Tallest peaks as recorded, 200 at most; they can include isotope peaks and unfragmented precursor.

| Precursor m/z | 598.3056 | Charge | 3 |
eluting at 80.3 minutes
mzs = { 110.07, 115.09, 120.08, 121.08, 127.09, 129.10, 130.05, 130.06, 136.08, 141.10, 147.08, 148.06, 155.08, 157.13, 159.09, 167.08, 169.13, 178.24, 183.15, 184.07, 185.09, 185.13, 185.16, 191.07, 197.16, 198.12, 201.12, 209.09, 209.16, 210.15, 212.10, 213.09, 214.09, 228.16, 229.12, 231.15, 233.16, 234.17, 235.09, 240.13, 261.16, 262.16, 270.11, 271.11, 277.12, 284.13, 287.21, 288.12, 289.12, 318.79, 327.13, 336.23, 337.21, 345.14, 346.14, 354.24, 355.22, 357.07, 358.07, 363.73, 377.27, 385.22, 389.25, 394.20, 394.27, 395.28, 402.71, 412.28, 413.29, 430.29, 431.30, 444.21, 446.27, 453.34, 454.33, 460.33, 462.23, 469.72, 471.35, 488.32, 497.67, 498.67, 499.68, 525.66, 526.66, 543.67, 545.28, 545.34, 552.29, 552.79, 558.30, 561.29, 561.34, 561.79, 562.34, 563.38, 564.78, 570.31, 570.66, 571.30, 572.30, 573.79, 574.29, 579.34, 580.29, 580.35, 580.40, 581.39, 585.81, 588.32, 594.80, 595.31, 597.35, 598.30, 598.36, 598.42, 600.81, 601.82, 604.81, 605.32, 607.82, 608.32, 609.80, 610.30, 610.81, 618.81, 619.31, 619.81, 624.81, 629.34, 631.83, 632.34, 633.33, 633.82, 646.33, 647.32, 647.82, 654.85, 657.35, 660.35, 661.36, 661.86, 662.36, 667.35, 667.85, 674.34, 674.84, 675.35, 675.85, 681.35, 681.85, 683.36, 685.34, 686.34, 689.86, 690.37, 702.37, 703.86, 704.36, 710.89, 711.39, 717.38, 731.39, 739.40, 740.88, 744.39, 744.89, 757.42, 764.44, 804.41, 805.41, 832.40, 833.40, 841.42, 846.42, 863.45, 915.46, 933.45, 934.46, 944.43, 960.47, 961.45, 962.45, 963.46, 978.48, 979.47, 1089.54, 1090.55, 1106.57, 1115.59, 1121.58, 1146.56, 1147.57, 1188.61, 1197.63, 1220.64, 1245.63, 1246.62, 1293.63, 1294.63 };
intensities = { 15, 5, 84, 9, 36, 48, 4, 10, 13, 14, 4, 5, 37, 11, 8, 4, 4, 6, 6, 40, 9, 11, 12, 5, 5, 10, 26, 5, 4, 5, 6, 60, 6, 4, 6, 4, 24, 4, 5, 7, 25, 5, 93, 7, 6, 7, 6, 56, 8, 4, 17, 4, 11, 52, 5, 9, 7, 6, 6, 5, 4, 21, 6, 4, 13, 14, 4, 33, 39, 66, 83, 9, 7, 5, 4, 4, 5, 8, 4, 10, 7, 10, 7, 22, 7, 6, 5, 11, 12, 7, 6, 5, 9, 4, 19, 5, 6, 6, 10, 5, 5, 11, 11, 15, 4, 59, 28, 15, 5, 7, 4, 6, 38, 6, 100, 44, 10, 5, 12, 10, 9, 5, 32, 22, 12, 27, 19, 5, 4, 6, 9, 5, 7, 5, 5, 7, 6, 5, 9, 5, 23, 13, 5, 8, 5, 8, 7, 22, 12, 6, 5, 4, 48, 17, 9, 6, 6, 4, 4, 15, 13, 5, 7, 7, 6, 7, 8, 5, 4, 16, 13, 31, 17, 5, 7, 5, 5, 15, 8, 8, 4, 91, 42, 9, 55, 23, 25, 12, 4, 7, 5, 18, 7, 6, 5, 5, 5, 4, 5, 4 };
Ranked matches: {"DIRWNFEKFLVGPDG": "secure"}
Modified residues: none
Chemical formula: C84H121N21O23
Theoretical neutral mass: 1791.8944 Da
Precursor mass error: +0.3 ppm
Share of listed intensity explained: 35%
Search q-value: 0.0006
Measured neutral mass: 1791.895 Da
Annotation:
| m/z | ion |
|---|---|
| 120.08 | imm. F |
| 121.08 | imm. F 13C |
| 159.09 | imm. W |
| 191.07 | y2 |
| 201.12 | a2 |
| 229.12 | b2 |
| 270.11 | y3-H2O |
| 271.11 | y3-H2O 13C |
| 288.12 | y3 |
| 289.12 | y3 13C |
| 327.13 | y4-H2O |
| 345.14 | y4 |
| 346.14 | y4 13C |
| 385.22 | b3 |
| 389.25 | internal KFL |
| 444.21 | y5 |
| 488.32 | internal KFLV |
| 545.28 | b8++ |
| 570.31 | internal IRWN |
| 571.30 | b4 |
| 598.30 | p+++ |
| 609.80 | b9-H2O++ |
| 610.30 | b9-H2O++ 13C |
| 610.81 | b9-H2O++ 13C2 |
| 618.81 | b9++ |
| 619.31 | b9++ 13C |
| 619.81 | b9++ 13C2 |
| 675.35 | b10++ |
| 675.85 | b10++ 13C |
| 685.34 | b5 |
| 686.34 | b5 13C |
| 704.36 | y7 |
| 744.39 | b12-H2O++ |
| 744.89 | b12-H2O++ 13C |
| 804.41 | a6 |
| 805.41 | a6 13C |
| 832.40 | b6 |
| 833.40 | b6 13C |
| 933.45 | a7 |
| 934.46 | a7 13C |
| 944.43 | b7-NH3 |
| 961.45 | b7 |
| 962.45 | b7 13C |
| 963.46 | b7 13C2 |
| 1089.54 | b8 |
| 1090.55 | b8 13C |

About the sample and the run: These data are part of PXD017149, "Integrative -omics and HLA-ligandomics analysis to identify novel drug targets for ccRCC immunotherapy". The sample derives from Homo sapiens. HLA class I (W6/32) and class II (Tü39, L243) peptide complexes immunoaffinity purified from tissue; peptides analysed by reversed-phase nanoLC-MS/MS on LTQ Orbitrap, five technical replicates per sample; Proteome Discoverer search, unspecific cleavage, 5% FDR. Sample details: material: tumor tissue; clinical group: clear cell renal cell carcinoma; extract: HLA class II peptides (Tü39 and L243 immunoprecipitation). The peptides were not produced by a protease digestion step. MS instrument: LTQ Orbitrap | fragmentation: HCD.